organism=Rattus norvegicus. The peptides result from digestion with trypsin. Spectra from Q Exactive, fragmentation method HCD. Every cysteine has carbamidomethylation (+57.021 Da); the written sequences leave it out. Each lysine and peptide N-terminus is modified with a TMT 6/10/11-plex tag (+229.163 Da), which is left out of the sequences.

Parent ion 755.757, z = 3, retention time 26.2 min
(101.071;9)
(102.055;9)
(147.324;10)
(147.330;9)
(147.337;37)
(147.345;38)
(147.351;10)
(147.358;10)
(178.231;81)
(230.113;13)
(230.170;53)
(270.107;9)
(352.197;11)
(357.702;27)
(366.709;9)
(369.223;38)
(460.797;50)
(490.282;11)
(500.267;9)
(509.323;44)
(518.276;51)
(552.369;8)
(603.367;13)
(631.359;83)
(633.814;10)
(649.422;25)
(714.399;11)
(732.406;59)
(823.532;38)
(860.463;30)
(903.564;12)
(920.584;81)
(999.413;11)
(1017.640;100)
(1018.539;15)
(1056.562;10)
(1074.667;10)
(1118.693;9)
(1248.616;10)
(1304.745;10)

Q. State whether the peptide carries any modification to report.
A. No reportable modification.

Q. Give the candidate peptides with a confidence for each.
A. NSSLTQTGETPPPKPPR (confidence 0.99)

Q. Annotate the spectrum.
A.
  1017.640 y7
  631.359 b4
  920.584 y6
  732.406 b5
  230.170 intact tag
  518.276 b3
  460.797 y6++
  509.323 y7++
  823.532 y5
  369.223 y3
  860.463 b6
  649.422 int(PPPK)
  1018.539 b8
  230.113 int(TQ)
  603.367 a4
  903.564 y6-NH3
  714.399 b5-H2O
  352.197 y3-NH3
  490.282 a3
  1248.616 b10
  1304.745 y10
  1118.693 y8
  500.267 b3-H2O
  101.071 imm Q
  102.055 imm E
  552.369 int(PPK)

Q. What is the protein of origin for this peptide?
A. Intraflagellar transport 43 (Ift43, A0A8I5ZRK4), residues 41 to 57.

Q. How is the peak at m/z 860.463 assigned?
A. At m/z 860.463: b6, corresponding to the first 6 residues (NSSLTQ), charge 1+.

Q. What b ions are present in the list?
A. b3, b4, b5, b6, b8 and b10.